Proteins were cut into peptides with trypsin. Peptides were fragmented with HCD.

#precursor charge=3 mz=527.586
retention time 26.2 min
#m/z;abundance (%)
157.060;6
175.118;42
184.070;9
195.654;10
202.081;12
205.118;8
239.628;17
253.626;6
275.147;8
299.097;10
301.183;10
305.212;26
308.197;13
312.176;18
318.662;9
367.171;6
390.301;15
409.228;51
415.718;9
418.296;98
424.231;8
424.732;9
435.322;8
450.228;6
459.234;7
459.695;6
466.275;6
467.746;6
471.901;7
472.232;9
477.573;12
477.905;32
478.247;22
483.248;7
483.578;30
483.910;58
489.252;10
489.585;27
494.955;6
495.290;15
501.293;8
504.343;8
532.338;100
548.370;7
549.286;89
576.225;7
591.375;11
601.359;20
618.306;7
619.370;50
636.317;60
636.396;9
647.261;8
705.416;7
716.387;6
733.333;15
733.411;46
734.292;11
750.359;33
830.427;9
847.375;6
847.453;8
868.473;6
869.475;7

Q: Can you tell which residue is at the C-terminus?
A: R = arginine.

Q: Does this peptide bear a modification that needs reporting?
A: Yes, the peptide carries a TMTpro tag on the N-terminus and phosphorylation on S8.

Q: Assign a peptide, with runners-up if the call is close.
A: {"[TMTpro]-LNSNNSAS[Phospho]PHR": "99%"}

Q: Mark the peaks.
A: 175.118 (y1); 312.176 (y2); 409.228 (y3); 205.118 (y3(2+)); 576.225 (y4); 647.261 (y5); 734.292 (y6); 418.296 (b1); 532.338 (b2); 619.370 (b3); 733.411 (b4); 847.453 (b5); 478.247 (y4-H3PO4); 239.628 (y4-H3PO4(2+)); 549.286 (y5-H3PO4); 275.147 (y5-H3PO4(2+)); 636.317 (y6-H3PO4); 318.662 (y6-H3PO4(2+)); 750.359 (y7-H3PO4); 601.359 (b3-H2O); 716.387 (b4-NH3); 830.427 (b5-NH3); 390.301 (a1); 504.343 (a2); 591.375 (a3); 705.416 (a4); 184.070 (NS-H2O internal); 202.081 (NS internal); 305.212 (whole tag)